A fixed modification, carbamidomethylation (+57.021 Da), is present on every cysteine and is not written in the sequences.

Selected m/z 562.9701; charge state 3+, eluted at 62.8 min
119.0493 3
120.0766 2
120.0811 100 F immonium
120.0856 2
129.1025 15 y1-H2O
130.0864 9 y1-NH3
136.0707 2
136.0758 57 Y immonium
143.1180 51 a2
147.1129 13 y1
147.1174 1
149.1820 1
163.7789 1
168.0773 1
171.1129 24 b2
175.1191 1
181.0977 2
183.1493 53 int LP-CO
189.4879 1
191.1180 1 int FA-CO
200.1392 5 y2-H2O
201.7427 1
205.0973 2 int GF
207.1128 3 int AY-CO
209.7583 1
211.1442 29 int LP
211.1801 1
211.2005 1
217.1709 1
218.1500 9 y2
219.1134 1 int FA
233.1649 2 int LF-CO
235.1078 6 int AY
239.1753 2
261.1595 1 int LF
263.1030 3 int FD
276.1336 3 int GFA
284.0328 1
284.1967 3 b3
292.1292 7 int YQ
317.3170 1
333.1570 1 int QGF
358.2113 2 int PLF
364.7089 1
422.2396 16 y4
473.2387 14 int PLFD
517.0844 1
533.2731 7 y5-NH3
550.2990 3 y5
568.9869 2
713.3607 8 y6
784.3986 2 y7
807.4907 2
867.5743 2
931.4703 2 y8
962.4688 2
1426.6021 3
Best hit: GLLPLFDFAYQGFAK
Match confidence: firm, 99%
Could also be: nothing close
PTMs: none; Chemical formula: C84H119N17O20; Calculated mass: 1685.8817 Da; Mass error: +4.0 ppm; Matched intensity: 92%; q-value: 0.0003; Order taken from the database: G1-L2, P4-D7, G12-F13

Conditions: The sample material stems from Vibrio anguillarum. The proteins had been digested by trypsin. Run on Q Exactive, fragmented with HCD.